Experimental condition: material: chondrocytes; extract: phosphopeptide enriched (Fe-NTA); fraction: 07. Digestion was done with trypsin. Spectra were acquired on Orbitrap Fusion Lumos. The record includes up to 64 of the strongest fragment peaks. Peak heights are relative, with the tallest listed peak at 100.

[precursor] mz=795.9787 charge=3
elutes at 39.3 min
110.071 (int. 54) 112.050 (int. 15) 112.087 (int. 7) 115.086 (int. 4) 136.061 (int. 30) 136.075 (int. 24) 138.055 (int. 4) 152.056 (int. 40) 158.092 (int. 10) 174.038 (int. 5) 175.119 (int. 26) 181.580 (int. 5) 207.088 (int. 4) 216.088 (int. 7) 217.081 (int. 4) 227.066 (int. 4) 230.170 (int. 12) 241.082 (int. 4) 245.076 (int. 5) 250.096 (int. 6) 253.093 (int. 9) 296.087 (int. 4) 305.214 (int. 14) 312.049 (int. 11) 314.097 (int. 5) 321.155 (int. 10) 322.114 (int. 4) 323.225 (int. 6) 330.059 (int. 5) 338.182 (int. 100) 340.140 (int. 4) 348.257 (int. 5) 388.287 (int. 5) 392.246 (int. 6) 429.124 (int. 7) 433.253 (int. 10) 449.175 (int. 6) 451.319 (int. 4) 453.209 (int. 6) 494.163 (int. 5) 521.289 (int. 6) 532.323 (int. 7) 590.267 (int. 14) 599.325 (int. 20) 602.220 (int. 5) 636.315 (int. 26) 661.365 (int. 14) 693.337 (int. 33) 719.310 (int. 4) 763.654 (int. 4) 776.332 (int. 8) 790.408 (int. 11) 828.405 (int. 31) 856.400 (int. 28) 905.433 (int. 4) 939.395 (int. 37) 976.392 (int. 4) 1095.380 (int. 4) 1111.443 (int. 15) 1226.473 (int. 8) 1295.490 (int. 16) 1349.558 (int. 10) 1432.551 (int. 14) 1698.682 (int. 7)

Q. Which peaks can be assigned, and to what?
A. y1 (175.119) | y2 (338.182) | y3 (453.209) | y4 (590.267) | y5 (719.310) | y6 (776.332) | y7 (939.395) | y9 (1111.443) | y10 (1226.473) | b1 (392.246) | b2 (521.289) | b3 (636.315) | b4 (693.337) | b5 (856.400) | y1-NH3 (158.092) | y2-NH3 (321.155) | y11-H3PO4 (1295.490) | y12-H3PO4 (1432.551) | b10-H3PO4 (1349.558) | b13-H3PO4 (1698.682) | a5 (828.405) | int(ED-CO) (217.081) | int(ED-H2O) (227.066) | int(ED) (245.076) | int(HD) (253.093) | imm(H) (110.071) | imm(R-NH3) (112.087) | imm(Y) (136.075) | intact tag (305.214)

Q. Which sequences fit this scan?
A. (tmtpro)-SEDGYHS(ph)DGDYGEHDYR
Match confidence: high, 99%
Other contenders: none

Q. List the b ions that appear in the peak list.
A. b1, b2, b3, b4 and b5.

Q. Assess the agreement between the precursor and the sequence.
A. The m/z should be 795.9787 in theory, so the error is 0.0 ppm.

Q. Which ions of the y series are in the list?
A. y1, y2, y3, y4, y5, y6, y7, y9 and y10.

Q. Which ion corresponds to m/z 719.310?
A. Identity of m/z 719.310: y5 - the last 5 residues (EHDYR), charge 1+.